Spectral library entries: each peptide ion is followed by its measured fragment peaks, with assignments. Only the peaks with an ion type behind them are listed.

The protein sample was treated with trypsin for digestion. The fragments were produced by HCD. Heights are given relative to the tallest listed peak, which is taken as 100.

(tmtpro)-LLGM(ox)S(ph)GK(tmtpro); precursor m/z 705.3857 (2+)
305.213 14 tag ion
390.302 13 a1
418.297 37 b1
451.318 6 y1
503.385 3 a2
508.339 22 y2
531.380 22 b2
577.360 8 y3-H3PO4
588.401 10 b3
656.399 100 precursor-H3PO4 2+
671.438 4 b4-CH4SO
673.387 59 precursor-CH4SO 2+
717.418 10 b4-H2O
735.433 4 b4
781.416 8 y5-H3PO4
804.456 8 b5-H3PO4
879.392 3 y5
894.498 7 y6-H3PO4
992.475 3 y6
Confidence in the match: high

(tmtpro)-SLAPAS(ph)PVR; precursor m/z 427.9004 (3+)
141.101 9 int. AP-CO
158.091 3 y1-NH3
169.096 9 int. AP
175.118 19 y1
220.633 4 y4-H3PO4 2+
256.149 8 y5-H3PO4 2+
304.677 14 y6-H3PO4 2+
305.212 11 tag ion
336.093 7 int. PAS(ph)
353.665 31 y6 2+
354.211 3 y3-NH3
364.249 6 a1
371.238 30 y3
392.244 71 b1
395.235 7 precursor-H3PO4 3+
440.259 22 y4-H3PO4
477.332 21 a2
487.317 18 b2-H2O
505.327 100 b2
511.295 64 y5-H3PO4
520.224 4 y4-H2O
538.236 4 y4
548.369 9 a3
576.364 43 b3
608.348 78 y6-H3PO4
609.271 6 y5
706.324 10 y6
Confidence in the match: high

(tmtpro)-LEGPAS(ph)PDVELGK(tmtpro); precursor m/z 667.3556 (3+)
213.086 13 int. PD
229.117 4 int. VE
254.673 3 y2 2+
305.212 7 tag ion
312.153 5 int. PDV
380.083 3 int. S(ph)PD
390.302 2 a1
418.296 11 b1
441.195 5 int. PDVE
451.317 29 y1
508.338 100 y2
531.309 2 y7 2+
547.338 18 b2
548.172 2 int. PAS(ph)PD
604.359 31 b3
621.422 52 y3
732.453 7 y4-H2O
744.454 3 a5
750.464 33 y4
772.448 15 b5
841.469 44 b6-H3PO4
849.531 4 y5
964.559 3 y6
1053.547 10 b8-H3PO4
1151.523 8 b8
1152.614 4 b9-H3PO4
1281.656 4 b10-H3PO4
Confidence in the match: high

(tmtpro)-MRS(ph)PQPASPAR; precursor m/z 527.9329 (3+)
175.118 15 y1
226.117 5 int. PQ
296.680 9 b2 2+
299.667 4 y6 2+
326.180 6 y3-NH3
331.190 48 b3-H3PO4 2+
343.207 4 y3
379.717 8 b4-H3PO4 2+
380.179 43 b3 2+
430.238 4 y4
436.252 4 b1
443.745 5 b5-H3PO4 2+
492.734 24 b5 2+
495.273 69 precursor-H3PO4 3+
501.276 100 y5
521.928 7 precursor-H2O 3+
571.306 3 b8-H3PO4 2+
576.778 2 b7 2+
580.313 4 y6-H2O
581.301 4 y6-NH3
598.327 55 y6
611.289 8 b8-H2O 2+
655.347 3 b10-H3PO4 2+
661.373 7 b3-H3PO4
704.334 3 b10 2+
709.358 3 y7-NH3
806.413 3 y8-NH3
823.437 66 y8
892.457 4 y9-H3PO4
Confidence in the match: high